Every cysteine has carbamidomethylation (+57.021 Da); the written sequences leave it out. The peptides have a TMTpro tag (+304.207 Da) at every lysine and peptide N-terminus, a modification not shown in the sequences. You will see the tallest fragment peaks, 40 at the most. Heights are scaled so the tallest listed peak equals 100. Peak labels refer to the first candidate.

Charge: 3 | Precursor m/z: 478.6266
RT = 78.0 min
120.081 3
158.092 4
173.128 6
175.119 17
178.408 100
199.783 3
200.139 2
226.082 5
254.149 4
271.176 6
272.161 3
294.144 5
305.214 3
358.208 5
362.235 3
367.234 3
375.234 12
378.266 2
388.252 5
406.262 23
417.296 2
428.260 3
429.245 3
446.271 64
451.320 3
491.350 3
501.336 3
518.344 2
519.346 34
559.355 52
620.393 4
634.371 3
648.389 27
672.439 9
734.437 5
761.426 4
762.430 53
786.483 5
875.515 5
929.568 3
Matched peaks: 158.092 y1-NH3+ | 175.119 y1+ | 254.149 LAS-H2O internal | 271.176 y2-NH3+ | 272.161 LAS internal | 305.214 tag ion | 358.208 y3-NH3+ | 375.234 y3+ | 378.266 a1+ | 406.262 b1+ | 428.260 y4-H2O+ | 429.245 y4-NH3+ | 446.271 y4+ | 491.350 a2+ | 501.336 b2-H2O+ | 519.346 b2+ | 559.355 y5+ | 620.393 a3+ | 648.389 b3+ | 672.439 y6+ | 734.437 a4+ | 762.430 b4+ | 786.483 y7+ | 875.515 b5+
Top candidate: TLENLLASIR
Match probability: 99%
Formula: C57[13C]7H113N15[15N]2O19
Monoisotopic mass: 1432.8574 Da
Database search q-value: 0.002
Order not shown by the fragments: S8-I9

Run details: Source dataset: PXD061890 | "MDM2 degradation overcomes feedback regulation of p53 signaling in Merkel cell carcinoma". The sample under study is from Homo sapiens. The protease used was trypsin. Instrument = Orbitrap Fusion Lumos; fragmentation = HCD.